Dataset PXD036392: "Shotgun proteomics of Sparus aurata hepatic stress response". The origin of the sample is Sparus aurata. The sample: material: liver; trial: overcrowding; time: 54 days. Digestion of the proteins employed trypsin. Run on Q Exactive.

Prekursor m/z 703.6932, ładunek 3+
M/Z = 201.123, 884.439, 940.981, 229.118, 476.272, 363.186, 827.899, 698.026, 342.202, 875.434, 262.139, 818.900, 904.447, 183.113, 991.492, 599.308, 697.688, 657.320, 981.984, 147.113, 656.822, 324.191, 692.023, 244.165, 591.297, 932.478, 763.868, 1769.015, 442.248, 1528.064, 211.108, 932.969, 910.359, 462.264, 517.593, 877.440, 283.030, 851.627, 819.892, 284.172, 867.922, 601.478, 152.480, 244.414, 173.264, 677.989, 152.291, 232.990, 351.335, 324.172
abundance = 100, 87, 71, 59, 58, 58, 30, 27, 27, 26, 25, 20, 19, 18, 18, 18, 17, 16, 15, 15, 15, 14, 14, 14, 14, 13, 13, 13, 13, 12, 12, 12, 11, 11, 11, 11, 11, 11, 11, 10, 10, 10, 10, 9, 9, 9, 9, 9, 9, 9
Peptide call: EVILQVDDERRNTEQHK
ID confidence: secure, 99%
Chemical formula: C87H145N29O32
Calculated mass: 2108.0610 Da
Intensity explained: 57%
Protein match: Myosin-9 (MYH9, A0A671YF00)
Species: Sparus aurata
Observed mass: 2108.058 Da
Fragment matches:
201.123 → a2
884.439 → y14++
940.981 → y15++
229.118 → b2
827.899 → y13++
698.026 → precursor-H2O+++ iso1
342.202 → b3
875.434 → y14-H2O++
904.447 → b15-H2O++
599.308 → b10++
697.688 → precursor-H2O+++
657.320 → y10++ iso1
981.984 → b16++
147.113 → y1
656.822 → y10++
324.191 → b3-H2O
763.868 → y12++
442.248 → int. ERR
211.108 → b2-H2O
284.172 → y2